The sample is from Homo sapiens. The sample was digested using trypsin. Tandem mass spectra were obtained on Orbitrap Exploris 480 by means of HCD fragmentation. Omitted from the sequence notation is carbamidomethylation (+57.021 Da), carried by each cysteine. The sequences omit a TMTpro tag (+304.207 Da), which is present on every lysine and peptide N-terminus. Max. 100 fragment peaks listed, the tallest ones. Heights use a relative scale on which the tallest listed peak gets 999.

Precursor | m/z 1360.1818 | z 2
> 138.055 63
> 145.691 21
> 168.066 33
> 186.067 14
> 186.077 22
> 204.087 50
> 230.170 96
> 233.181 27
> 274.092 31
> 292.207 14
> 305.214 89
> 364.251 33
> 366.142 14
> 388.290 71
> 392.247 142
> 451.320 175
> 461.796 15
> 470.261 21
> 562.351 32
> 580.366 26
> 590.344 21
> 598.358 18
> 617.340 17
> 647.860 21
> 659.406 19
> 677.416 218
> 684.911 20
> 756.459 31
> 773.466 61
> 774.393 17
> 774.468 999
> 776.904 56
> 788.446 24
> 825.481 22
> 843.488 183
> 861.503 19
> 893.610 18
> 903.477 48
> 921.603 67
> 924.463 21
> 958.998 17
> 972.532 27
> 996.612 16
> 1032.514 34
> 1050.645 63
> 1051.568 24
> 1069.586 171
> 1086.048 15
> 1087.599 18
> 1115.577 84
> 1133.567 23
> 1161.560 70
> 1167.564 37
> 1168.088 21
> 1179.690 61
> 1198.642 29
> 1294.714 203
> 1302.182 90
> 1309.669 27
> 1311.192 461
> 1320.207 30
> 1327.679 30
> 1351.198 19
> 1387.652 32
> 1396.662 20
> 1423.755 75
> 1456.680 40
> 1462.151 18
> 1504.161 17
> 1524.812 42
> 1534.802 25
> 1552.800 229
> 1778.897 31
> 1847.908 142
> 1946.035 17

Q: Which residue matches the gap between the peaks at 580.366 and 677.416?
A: The step is 97.050; proline (P) has residue mass 97.053 and matches it.

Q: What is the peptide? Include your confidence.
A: SPKEEDEEPES(+79.97)PPEK (confidence 0.99)

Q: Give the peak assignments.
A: intact tag 305.214; a1 364.251; b1 392.247; y1 451.320; y2-H2O 562.351; y2 580.366; y3-H2O 659.406; y3 677.416; y4-H2O 756.459; y4 774.468; b8 2+ 776.904; int. PKEE 788.446; y5-H3PO4 843.488; a3 893.610; int. PKEED 903.477; b3 921.603; b11-H3PO4 2+ 924.463; y6-H3PO4 972.532; int. PKEEDE 1032.514; b4 1050.645; y7-H3PO4 1069.586; y14-H3PO4 2+ 1115.577; y7 1167.564; b5 1179.690; b6 1294.714; p-H3PO4 2+ 1311.192; y9-H3PO4 1327.679; b7 1423.755; a8 1524.812; b8-H2O 1534.802; b8 1552.800; b10 1778.897; b11-H3PO4 1847.908

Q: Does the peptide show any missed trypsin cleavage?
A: 1 left uncut: after K3.